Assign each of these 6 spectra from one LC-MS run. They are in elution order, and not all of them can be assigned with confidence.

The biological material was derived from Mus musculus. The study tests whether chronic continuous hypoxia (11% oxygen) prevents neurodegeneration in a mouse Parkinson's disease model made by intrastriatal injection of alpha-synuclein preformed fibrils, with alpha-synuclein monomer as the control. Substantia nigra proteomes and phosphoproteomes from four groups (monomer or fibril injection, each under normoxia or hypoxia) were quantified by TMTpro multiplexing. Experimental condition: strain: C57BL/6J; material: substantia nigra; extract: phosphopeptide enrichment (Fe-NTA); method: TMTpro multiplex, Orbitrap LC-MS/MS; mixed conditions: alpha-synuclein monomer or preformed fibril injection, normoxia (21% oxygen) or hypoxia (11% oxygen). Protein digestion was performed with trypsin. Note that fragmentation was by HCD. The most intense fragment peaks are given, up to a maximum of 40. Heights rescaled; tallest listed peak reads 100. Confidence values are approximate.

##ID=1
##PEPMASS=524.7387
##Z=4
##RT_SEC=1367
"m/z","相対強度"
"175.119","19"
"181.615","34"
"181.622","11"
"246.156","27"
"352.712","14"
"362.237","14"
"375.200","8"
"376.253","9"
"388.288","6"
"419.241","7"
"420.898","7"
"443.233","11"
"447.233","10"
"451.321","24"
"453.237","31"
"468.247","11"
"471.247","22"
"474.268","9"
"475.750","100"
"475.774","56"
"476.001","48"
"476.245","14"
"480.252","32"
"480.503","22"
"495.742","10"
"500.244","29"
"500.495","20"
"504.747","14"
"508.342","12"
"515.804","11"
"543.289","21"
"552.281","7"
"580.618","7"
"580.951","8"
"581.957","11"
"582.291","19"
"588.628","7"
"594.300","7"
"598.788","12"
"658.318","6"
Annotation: 175.12 -> y1+; 246.16 -> y2+; 375.20 -> y3+; 474.27 -> y4+; 362.24 -> b1+; 352.71 -> b3++; 543.29 -> y5-H3PO4+; 658.32 -> y6-H3PO4+; 500.24 -> parent-H3PO4++++; 500.50 -> parent-H3PO4++++ 13C
Best candidate: (tmtpro)-GWRPSS(ph)REDS(ph)VEAR
Est. probability: 0.55
Could also be: (tmtpro)-GWRPS(ph)SREDS(ph)VEAR (prob. 0.40)
The fragments leave the site open.
Protein: Chromogranin-A (Chga, P26339); Protein positions: 405-418

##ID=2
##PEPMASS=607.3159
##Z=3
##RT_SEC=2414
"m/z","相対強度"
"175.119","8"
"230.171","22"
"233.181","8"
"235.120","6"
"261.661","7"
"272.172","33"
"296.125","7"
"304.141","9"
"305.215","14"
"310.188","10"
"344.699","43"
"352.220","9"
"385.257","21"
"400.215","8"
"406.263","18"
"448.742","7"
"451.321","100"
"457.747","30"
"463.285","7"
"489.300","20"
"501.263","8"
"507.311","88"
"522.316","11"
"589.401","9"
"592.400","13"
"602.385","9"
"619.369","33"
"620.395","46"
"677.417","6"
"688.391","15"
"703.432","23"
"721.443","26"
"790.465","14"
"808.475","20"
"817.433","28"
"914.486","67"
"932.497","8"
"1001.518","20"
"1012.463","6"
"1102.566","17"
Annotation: 175.12 -> y1+; 272.17 -> y2+; 385.26 -> y3+; 522.32 -> y4+; 261.66 -> y4++; 619.37 -> y5+; 310.19 -> y5++; 1012.46 -> y8+; 406.26 -> b1+; 507.31 -> b2+; 620.40 -> b3+; 721.44 -> b4+; 808.48 -> b5+; 688.39 -> y6-H3PO4+; 344.70 -> y6-H3PO4++; 817.43 -> y7-H3PO4+; 914.49 -> y8-H3PO4+; 457.75 -> y8-H3PO4++; 1001.52 -> y9-H3PO4+; 501.26 -> y9-H3PO4++; 1102.57 -> y10-H3PO4+; 489.30 -> b2-H2O+; 602.39 -> b3-H2O+; 703.43 -> b4-H2O+; 790.47 -> b5-H2O+; 592.40 -> a3+; 235.12 -> int PH; 305.22 -> cleaved tag
Best candidate: (tmtpro)-TTITSPES(ph)PHLPR
Est. probability: 0.99
Molecular formula: C70[13C]7H128N19[15N]2O27P; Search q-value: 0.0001; Protein: Rho guanine nucleotide exchange factor 4 (Arhgef4, E9PYK8); Protein positions: 1270-1282; Residues the ladder does not order: P6-S8

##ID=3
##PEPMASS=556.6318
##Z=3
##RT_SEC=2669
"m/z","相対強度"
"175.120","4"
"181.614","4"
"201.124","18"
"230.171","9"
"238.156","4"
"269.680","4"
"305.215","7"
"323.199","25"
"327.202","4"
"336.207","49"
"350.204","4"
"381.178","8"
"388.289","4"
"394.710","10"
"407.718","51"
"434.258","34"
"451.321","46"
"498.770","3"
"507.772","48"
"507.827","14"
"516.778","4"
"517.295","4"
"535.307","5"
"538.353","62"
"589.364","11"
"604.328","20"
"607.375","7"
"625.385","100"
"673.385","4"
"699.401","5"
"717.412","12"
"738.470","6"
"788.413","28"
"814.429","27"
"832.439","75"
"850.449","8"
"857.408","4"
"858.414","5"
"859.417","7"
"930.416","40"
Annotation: 451.32 -> y1+; 538.35 -> y2+; 269.68 -> y2++; 625.39 -> y3+; 738.47 -> y4+; 434.26 -> b1+; 535.31 -> b2+; 930.42 -> b5+; 607.38 -> y3-H2O+; 517.30 -> b2-H2O+; 604.33 -> b3-H3PO4+; 717.41 -> b4-H3PO4+; 832.44 -> b5-H3PO4+; 201.12 -> int IS; 305.22 -> cleaved tag
Best candidate: (tmtpro)-ETS(ph)LDISSK(tmtpro)
Est. probability: 0.99
Molecular formula: C56[13C]14H121N12[15N]4O27P; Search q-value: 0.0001; Protein: Microtubule-associated protein 1A (Map1a, Q9QYR6); Protein positions: 1194-1202; Residues the ladder does not order: S3-D5

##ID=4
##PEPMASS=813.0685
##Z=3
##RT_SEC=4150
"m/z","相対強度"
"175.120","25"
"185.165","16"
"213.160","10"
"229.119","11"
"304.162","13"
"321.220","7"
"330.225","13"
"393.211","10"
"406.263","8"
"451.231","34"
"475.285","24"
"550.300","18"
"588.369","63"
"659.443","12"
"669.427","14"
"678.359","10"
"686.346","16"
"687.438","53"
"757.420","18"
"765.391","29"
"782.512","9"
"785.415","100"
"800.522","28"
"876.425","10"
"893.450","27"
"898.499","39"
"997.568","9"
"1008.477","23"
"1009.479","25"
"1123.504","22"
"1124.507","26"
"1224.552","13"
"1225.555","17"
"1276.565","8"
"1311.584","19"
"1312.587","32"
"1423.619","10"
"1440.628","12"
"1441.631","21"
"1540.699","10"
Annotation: 175.12 -> y1+; 304.16 -> y2+; 451.23 -> y3+; 550.30 -> y4+; 678.36 -> y5+; 765.39 -> y6+; 893.45 -> y7+; 1008.48 -> y8+; 1123.50 -> y9+; 1224.55 -> y10+; 1311.58 -> y11+; 1440.63 -> y12+; 876.43 -> y15++; 406.26 -> b1+; 686.35 -> b3+; 785.42 -> b4+; 898.50 -> b5+; 997.57 -> b6+; 475.29 -> b2-H3PO4+; 588.37 -> b3-H3PO4+; 687.44 -> b4-H3PO4+; 800.52 -> b5-H3PO4+; 757.42 -> a4+; 185.17 -> int LV-CO; 213.16 -> int LV; 229.12 -> int VE; 1009.48 -> y8+ 13C; 1124.51 -> y9+ 13C; 1225.56 -> y10+ 13C; 1441.63 -> y12+ 13C
Best candidate: (tmtpro)-TS(ph)LVIVESTDDQSQVFER
Est. probability: 0.99
Molecular formula: C95[13C]7H167N24[15N]2O40P; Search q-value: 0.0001; Protein: Ankyrin-2 (Ank2, Q8C8R3); Protein positions: 3785-3802; Residues the ladder does not order: S2-L3

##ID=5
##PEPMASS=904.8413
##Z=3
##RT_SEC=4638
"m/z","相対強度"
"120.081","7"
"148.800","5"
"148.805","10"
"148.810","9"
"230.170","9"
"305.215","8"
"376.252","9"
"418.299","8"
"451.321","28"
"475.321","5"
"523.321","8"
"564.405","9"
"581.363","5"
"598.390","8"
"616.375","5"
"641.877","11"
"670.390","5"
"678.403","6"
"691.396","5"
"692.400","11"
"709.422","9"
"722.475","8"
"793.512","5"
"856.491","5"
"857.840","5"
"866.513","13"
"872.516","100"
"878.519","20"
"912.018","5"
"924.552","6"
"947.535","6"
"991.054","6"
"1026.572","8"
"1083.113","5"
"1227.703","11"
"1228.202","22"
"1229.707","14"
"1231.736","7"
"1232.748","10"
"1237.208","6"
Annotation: 451.32 -> y1+; 564.41 -> y2+; 722.48 -> y4+; 793.51 -> y5+; 924.55 -> y6+; 1231.74 -> y9+; 616.38 -> y9++; 376.25 -> b1+; 475.32 -> b2+; 691.40 -> b4+; 523.32 -> b7++; 641.88 -> b10-H3PO4++; 692.40 -> b11-H3PO4++; 305.22 -> cleaved tag; 1232.75 -> y9+ 13C
Best candidate: (tmtpro)-AVSEVVRPAS(ph)TPPIMASAIK(tmtpro)
Est. probability: 0.80
Could also be: (tmtpro)-AVSEVVRPAST(ph)PPIMASAIK(tmtpro) (prob. 0.15)
The fragments leave the site open.
Protein: SRC kinase signaling inhibitor 1 (Srcin1, Q9QWI6); Protein positions: 1125-1144

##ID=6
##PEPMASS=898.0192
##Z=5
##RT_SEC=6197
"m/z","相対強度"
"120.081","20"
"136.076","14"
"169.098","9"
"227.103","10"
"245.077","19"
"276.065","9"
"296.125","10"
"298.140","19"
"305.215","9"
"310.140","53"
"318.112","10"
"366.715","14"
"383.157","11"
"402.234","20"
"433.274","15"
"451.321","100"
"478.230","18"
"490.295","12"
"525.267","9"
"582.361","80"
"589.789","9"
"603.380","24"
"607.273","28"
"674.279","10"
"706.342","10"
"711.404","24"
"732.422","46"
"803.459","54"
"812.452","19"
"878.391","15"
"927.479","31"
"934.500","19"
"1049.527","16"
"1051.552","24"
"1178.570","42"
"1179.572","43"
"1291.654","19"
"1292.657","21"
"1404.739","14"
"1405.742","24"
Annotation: 451.32 -> y1+; 582.36 -> y2+; 711.40 -> y3+; 812.45 -> y4+; 927.48 -> y5+; 433.27 -> b1+; 490.30 -> b2+; 603.38 -> b3+; 732.42 -> b4+; 803.46 -> b5+; 934.50 -> b6+; 1049.53 -> b7+; 1178.57 -> b8+; 1291.65 -> b9+; 1404.74 -> b10+; 169.10 -> int PA; 227.10 -> int PE; 245.08 -> int DE; 276.07 -> int DC(cam); 298.14 -> int PAE; 310.14 -> int PPD; 318.11 -> int AMD; 478.23 -> int PPDPA; 607.27 -> int PPDPAE; 120.08 -> F immonium; 136.08 -> Y immonium; 305.22 -> cleaved tag; 1179.57 -> b8+ 13C; 1292.66 -> b9+ 13C; 1405.74 -> b10+ 13C
Best candidate: (tmtpro)-QGLEAMDEILSS(ph)PEPPDPAEVGDLFYDC(cam)VDTEMK(tmtpro)
Est. probability: 0.70
Could also be: (tmtpro)-QGLEAMDEILS(ph)SPEPPDPAEVGDLFYDC(cam)VDTEMK(tmtpro) (prob. 0.10); (tmtpro)-QGLEAMDEILSSPEPPDPAEVGDLFY(ph)DC(cam)VDTEMK(tmtpro) (prob. 0.05)
The fragments leave the site open.
Protein: Secernin-1 (Scrn1, Q9CZC8); Protein positions: 378-411